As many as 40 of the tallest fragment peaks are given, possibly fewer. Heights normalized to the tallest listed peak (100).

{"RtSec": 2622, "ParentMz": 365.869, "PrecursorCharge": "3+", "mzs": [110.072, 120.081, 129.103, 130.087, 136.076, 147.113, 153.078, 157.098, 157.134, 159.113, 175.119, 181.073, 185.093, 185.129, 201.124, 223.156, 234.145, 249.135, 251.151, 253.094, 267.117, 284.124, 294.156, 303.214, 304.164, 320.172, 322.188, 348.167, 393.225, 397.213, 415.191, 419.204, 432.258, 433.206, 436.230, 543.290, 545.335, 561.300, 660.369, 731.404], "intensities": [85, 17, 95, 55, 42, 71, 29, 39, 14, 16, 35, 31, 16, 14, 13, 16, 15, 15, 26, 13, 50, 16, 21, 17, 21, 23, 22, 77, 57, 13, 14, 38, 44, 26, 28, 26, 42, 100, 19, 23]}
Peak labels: 110.072 -> imm H; 129.103 -> y1-H2O; 130.087 -> y1-NH3; 147.113 -> y1; 153.078 -> a1; 157.134 -> int(LA-CO); 181.073 -> b1; 185.129 -> int(LA); 294.156 -> b2; 303.214 -> y2; 415.191 -> int(EER); 432.258 -> y3; 436.230 -> b4; 543.290 -> y4-H2O; 561.300 -> y4; 660.369 -> y5; 731.404 -> y6
Top hit: (carb)-HLAAVEERK (confidence 0.99)
Mods: carbamylation on the N-terminus | Bond coverage: 8 of 8 | Residues the ladder does not order: none

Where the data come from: Sample organism: Homo sapiens. The proteins were cleaved with trypsin. Precursors were fragmented using HCD.